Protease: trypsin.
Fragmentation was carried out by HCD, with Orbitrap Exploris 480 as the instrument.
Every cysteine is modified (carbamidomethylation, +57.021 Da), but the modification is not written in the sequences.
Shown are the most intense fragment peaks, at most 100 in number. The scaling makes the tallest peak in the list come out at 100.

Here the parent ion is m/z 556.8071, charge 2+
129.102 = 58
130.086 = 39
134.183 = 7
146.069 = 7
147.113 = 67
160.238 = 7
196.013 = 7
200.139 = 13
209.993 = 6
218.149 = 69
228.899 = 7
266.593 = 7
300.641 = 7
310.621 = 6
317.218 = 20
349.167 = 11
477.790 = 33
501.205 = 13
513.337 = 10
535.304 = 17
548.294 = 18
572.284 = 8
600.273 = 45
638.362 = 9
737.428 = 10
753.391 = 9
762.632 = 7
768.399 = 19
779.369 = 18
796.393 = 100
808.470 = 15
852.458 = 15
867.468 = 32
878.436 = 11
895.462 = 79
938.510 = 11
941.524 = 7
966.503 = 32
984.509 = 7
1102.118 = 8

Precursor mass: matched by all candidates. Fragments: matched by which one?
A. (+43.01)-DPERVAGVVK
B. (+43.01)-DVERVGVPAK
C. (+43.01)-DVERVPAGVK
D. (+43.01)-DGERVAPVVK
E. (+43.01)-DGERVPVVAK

Pick E, (+43.01)-DGERVPVVAK.

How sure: highly likely
Fragment matches: 147.113 = y1; 218.149 = y2; 317.218 = y3; 513.337 = y5; 477.790 = y9^2+; 501.205 = b4; 600.273 = b5; 300.641 = b5^2+; 349.167 = b6^2+; 796.393 = b7; 895.462 = b8; 966.503 = b9; 129.102 = y1-18; 130.086 = y1-17; 200.139 = y2-18; 779.369 = b7-17; 878.436 = b8-17; 768.399 = a7; 867.468 = a8; 938.510 = a9; 548.294 = prec-17^2+